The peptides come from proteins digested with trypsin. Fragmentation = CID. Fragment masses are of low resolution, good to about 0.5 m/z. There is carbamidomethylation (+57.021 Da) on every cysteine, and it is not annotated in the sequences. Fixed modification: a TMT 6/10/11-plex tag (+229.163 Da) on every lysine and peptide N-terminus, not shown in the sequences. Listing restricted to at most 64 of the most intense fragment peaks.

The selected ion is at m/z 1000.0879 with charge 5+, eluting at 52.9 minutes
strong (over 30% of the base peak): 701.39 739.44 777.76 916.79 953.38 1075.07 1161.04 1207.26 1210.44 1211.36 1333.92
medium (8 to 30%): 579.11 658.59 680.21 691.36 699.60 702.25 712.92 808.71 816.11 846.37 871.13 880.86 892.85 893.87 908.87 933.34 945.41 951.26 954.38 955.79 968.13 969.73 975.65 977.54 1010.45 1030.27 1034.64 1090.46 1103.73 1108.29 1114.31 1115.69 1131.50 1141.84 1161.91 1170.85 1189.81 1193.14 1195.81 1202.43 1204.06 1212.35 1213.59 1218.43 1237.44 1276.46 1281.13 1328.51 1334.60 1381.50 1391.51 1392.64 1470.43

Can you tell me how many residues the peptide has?
The peptide has 32 residues.

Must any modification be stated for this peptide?
Modifications to report: none.

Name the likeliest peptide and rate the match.
WEGEDEDEDVKDNWDDDDDENKEEAEVKPEVK
Match confidence: confident
Alternative assignments: nothing close

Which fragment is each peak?
1161.04: b15++
1333.92: b18++
701.39: y4
953.38: b12++
1090.46: b7
1281.13: y16++
1103.73: b14++
808.71: y10++
1334.60: b9
702.25: y4 isotope
1218.43: b16++
1010.45: b13++
846.37: b5

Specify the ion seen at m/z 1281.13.
What appears at m/z 1281.13 is y16++, namely the last 16 residues (DDDENKEEAEVKPEVK), charge 2+.

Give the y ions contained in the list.
y4, y10 and y16.

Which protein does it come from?
Eukaryotic translation initiation factor 3 subunit J-A (Eif3j1, Q3UGC7, Mus musculus), residues 42 to 73; it is shared, with other genes numbering 1.